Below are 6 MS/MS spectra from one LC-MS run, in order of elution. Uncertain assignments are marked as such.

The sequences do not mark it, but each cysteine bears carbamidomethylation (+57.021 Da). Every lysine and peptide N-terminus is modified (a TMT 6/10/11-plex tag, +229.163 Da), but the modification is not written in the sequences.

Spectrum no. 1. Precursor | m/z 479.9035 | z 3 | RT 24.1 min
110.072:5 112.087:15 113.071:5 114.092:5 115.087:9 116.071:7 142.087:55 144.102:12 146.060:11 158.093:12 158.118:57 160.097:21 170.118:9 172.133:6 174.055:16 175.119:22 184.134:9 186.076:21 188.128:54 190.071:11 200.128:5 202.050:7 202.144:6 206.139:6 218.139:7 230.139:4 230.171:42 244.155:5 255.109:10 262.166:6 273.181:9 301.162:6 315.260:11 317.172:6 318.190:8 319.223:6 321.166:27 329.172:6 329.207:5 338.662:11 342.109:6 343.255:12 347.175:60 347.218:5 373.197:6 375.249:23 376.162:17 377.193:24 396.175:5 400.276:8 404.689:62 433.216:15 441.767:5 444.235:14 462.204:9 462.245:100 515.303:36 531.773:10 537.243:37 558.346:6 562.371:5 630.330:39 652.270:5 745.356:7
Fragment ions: 175.12: y1 +R; 537.24: y4 +GSW[+31.9898]; 347.18: y5 2+ +R; 404.69: y6 2+ +D; 462.20: y7 2+ +D; 343.26: b1 +I; 400.28: b2 +G; 515.30: b3 +D; 630.33: b4 +D; 745.36: b5 +D; 158.09: y1-NH3; 376.16: y2-NH3; 338.66: y5-NH3 2+; 396.18: y6-NH3 2+; 315.26: a1; 301.16: internal RGS; 112.09: immonium R-NH3; 230.17: intact tag
Peptide: IGDDDRGSW[+31.9898]R [0.90]
Measured neutral mass: 1436.689 Da

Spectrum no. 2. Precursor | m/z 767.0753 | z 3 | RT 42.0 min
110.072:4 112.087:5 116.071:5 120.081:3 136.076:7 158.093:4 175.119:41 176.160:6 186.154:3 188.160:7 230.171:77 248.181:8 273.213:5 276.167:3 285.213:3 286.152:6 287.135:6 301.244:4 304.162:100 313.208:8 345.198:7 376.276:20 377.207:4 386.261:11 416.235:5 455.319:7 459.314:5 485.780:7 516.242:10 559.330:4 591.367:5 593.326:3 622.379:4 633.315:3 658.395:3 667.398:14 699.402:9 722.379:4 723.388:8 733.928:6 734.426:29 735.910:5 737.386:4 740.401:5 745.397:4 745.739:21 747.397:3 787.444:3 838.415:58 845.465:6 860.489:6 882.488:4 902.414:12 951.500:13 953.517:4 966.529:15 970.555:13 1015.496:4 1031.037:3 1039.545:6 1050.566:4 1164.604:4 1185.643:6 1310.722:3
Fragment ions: 175.12: y1 +R; 304.16: y2 +E; 516.24: y4 +PD; 970.56: y6 +PK; 485.78: y6 2+; 1185.64: y8 +NT; 593.33: y8 2+; 699.40: y10 2+ +IV; 377.21: b1 +M[+15.9949]; 902.41: b6; 1015.50: b7 +I; 158.09: y1-NH3; 286.15: y2-H2O; 287.14: y2-NH3; 723.39: b5-CH4SO; 838.42: b6-CH4SO; 951.50: b7-CH4SO; 1050.57: b8-CH4SO; 1164.60: b9-CH4SO; 745.74: prec-CH4SO 3+; 667.40: internal PKPD; 112.09: immonium R-NH3; 230.17: intact tag
Peptide: M[+15.9949]LD[-18.0106]AEDIVNTPKPDER [0.45]; else M[+15.9949]LDAED[-18.0106]IVNTPKPDER [0.40]; else M[+15.9949]LDAE[-18.0106]DIVNTPKPDER [0.05]
Localization is not certain.
Measured neutral mass: 2298.204 Da

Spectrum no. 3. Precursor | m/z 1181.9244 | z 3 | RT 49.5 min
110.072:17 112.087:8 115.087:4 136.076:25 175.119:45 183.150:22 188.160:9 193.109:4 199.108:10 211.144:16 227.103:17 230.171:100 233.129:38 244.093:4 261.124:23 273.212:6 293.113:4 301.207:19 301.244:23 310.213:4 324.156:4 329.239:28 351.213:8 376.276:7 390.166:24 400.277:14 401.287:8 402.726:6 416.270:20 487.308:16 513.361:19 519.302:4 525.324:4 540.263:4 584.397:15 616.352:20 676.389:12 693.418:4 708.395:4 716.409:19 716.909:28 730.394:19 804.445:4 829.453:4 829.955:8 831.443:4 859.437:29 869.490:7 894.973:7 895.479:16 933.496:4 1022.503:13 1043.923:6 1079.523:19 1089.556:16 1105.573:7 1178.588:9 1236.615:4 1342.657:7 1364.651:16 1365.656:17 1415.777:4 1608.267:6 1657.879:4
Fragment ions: 175.12: y1 +R; 525.32: y4 +PPR; 693.42: y6 +PA; 716.41: y13 2+; 829.45: y15 2+ +PE; 894.97: y16 2+ +M; 1089.56: y19 2+ +PYE; 329.24: b1 +V; 416.27: b2 +S; 487.31: b3 +A; 616.35: b4 +E; 730.39: b5 +N; 859.44: b6 +E; 1022.50: b7 +Y; 1079.52: b8 +G; 1178.59: b9 +V; 1364.65: b11 +GE; 676.39: y6-NH3; 804.45: y7-NH3; 402.73: y7-NH3 2+; 933.50: y8-NH3; 1105.57: y10-NH3; 301.24: a1; 831.44: a6; 183.15: internal PI-CO; 199.11: internal EP-CO; 211.14: internal PI; 227.10: internal EP; 233.13: internal PY-CO; 244.09: internal EN; 261.12: internal PY; 293.11: internal EY; 310.21: internal PIV; 324.16: internal PEP; 351.21: internal PPR; 390.17: internal EPY; 519.30: internal PAPPR; 112.09: immonium R-NH3; 136.08: immonium Y; 230.17: intact tag; 716.91: y13 2+ M+1; 829.96: y15 2+ M+1; 895.48: y16 2+ M+1; 1365.66: b11 M+1
Peptide: VSAENEYGVGEPYEMPEPIVATEQPAPPRR at M+2 [0.99]
Measured neutral mass: 3542.751 Da (M+2 peak)

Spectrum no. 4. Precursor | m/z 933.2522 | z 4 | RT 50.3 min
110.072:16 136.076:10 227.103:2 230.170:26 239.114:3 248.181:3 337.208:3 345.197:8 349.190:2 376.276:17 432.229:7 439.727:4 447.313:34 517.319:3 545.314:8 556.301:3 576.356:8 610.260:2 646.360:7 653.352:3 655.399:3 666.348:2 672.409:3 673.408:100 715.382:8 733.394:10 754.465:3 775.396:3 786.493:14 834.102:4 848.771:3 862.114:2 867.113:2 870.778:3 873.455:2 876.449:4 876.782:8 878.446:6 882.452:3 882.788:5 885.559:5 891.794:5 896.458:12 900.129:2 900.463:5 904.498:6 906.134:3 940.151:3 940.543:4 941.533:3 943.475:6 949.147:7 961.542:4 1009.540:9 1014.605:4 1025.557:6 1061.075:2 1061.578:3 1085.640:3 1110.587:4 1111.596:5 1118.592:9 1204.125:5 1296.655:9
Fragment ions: 376.28: y1 +K; 447.31: y2 +A; 576.36: y3 +E; 673.41: y4 +P; 337.21: y4 2+; 786.49: y5 +I; 885.56: y6 +V; 1014.61: y7 +E; 1085.64: y8 +A; 345.20: b1 +D; 432.23: b2 +S; 545.31: b3 +I; 646.36: b4 +T; 733.39: b5 +S; 896.46: b6 +Y; 1009.54: b7 +L; 1110.59: b8 +T; 1296.66: b10 +GE; 904.50: b13 2+ +PGK; 1025.56: b15 2+ +IE; 1061.08: b16 2+ +A; 1118.59: b17 2+ +N[+0.9840]; 1204.13: b19 2+ +GN; 848.77: b20 3+ +H; 882.45: b21 3+ +T; 906.13: b22 3+ +A; 949.15: b23 3+ +E; 655.40: y4-H2O; 715.38: b5-H2O; 878.45: b6-H2O; 517.32: a3; 227.10: internal EP; 239.11: internal HT; 754.47: internal PGKIE; 110.07: immonium H; 136.08: immonium Y; 230.17: intact tag; 882.79: b21 3+ M+1; 1061.58: b16 2+ M+1; 1111.60: b8 M+1
Peptide: DSITSYLTGEPGKIEAN[+0.9840]GNHTAEVIPEAK [0.90]
Measured neutral mass: 3728.980 Da

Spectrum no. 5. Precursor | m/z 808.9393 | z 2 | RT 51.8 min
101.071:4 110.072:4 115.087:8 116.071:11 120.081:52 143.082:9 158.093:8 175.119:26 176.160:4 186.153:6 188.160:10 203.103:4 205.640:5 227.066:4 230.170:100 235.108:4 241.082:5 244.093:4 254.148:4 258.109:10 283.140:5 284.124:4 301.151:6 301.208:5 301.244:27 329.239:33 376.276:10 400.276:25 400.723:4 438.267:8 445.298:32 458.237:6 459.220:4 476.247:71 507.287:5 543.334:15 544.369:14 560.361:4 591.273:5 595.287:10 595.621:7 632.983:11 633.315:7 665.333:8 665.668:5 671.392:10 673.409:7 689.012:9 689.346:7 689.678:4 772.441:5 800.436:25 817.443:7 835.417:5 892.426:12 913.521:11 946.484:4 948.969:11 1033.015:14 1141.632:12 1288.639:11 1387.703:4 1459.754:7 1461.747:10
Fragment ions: 175.12: y1 +R; 476.25: y4 +ASE[+14.0157]; 591.27: y5 +D; 817.44: y7 +LL; 946.48: y8 +E; 1288.64: y11 +AE[+14.0157]Q; 329.24: b1 +V; 400.28: b2 +A; 543.33: b3 +E[+14.0157]; 671.39: b4 +Q; 800.44: b5 +E; 913.52: b6 +L; 1141.63: b8 +LD; 158.09: y1-NH3; 301.15: y2-NH3; 458.24: y4-H2O; 459.22: y4-NH3; 301.24: a1; 772.44: a5; 101.07: immonium Q; 230.17: intact tag
Peptide: VAE[+14.0157]QELLDASE[+14.0157]R [0.90]
Measured neutral mass: 1615.864 Da

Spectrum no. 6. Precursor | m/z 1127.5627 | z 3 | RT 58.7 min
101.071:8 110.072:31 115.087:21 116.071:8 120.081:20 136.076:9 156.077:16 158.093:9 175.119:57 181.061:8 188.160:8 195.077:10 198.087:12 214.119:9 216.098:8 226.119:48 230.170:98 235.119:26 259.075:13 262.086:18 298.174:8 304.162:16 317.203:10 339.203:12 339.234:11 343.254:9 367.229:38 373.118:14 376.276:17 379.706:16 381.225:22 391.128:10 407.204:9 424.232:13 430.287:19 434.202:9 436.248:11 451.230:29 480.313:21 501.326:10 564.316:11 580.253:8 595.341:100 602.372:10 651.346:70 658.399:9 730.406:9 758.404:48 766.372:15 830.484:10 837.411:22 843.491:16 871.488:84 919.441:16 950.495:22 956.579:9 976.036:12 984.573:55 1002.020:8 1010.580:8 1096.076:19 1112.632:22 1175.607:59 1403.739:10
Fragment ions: 175.12: y1 +R; 304.16: y2 +E; 451.23: y3 +F; 226.12: y3 2+; 564.32: y4 +L; 651.35: y5 +S; 766.37: y6 +D; 837.41: y7 +A; 950.50: y8 +L; 1175.61: y10 +PQ; 367.23: b1 +H; 480.31: b2 +L; 595.34: b3 +D; 298.17: b3 2+; 758.40: b4 +Y; 379.71: b4 2+; 871.49: b5 +L; 436.25: b5 2+; 984.57: b6 +I; 1112.63: b7 +Q; 158.09: y1-NH3; 434.20: y3-NH3; 339.23: a1; 730.41: a4; 843.49: a5; 956.58: a6; 198.09: internal TN-H2O; 214.12: internal NV; 216.10: internal TN; 262.09: internal CT; 339.20: internal IPQ; 373.12: internal NEM[+15.9949]-H2O; 391.13: internal NEM[+15.9949]; 101.07: immonium Q; 110.07: immonium H; 120.08: immonium F; 136.08: immonium Y; 230.17: intact tag
Peptide: HLDYLIQCTNEM[+15.9949]NVNIPQLADSLFER at M+2 [0.85]; else HLDYLIQCTNEM[+15.9949]NVN[+0.9840]IPQLADSLFER at M+1 [0.05]
Either deamidation, or the instrument picked a heavier isotope.
Measured neutral mass: 3379.666 Da (M+2 peak)

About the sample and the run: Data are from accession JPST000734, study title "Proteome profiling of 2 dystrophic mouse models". Species: Mus musculus. Experimental condition: strain: C57BL/6 background; material: tibialis anterior muscle; health: mixed: healthy and Duchenne muscular dystrophy models; time: 16 weeks of age; multiplexed genotypes: wild type, mdx, mdx52 (3 mice each); fraction: IEF fraction 35. The sample was digested using trypsin. Mass spectrometer Q Exactive, fragmentation HCD.